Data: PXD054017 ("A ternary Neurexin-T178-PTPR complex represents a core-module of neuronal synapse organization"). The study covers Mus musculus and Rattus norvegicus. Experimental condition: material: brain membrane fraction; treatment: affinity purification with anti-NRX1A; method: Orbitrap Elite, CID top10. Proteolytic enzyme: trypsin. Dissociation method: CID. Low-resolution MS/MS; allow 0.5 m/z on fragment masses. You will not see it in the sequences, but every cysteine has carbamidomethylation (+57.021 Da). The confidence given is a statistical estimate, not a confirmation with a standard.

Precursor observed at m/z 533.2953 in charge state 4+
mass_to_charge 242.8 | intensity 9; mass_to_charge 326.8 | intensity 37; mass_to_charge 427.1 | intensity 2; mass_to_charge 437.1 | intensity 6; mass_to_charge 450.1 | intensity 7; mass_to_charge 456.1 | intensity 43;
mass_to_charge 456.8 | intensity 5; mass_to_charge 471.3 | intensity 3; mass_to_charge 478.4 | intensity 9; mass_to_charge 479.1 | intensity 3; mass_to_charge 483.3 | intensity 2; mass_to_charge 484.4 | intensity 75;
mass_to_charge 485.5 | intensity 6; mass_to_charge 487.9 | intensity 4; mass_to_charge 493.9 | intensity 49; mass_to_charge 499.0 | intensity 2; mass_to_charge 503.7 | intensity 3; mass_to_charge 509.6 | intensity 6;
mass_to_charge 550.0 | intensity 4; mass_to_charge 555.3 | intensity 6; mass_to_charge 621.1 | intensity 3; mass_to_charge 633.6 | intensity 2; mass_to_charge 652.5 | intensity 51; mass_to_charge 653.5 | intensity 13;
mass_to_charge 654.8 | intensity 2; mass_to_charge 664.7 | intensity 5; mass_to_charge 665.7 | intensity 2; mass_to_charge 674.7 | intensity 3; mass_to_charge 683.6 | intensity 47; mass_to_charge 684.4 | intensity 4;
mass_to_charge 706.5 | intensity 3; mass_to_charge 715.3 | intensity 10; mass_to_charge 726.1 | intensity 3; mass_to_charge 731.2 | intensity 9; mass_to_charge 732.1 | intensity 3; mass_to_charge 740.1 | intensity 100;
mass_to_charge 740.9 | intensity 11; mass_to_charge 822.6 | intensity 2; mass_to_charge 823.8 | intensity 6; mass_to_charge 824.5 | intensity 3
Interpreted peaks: y4 = 484.4, y4²⁺ = 242.8, y5 = 555.3, y10²⁺ = 550.0, b13²⁺ = 715.3
Proposed peptides:
- LNRTAVTEFILLGFAPDPR - toss-up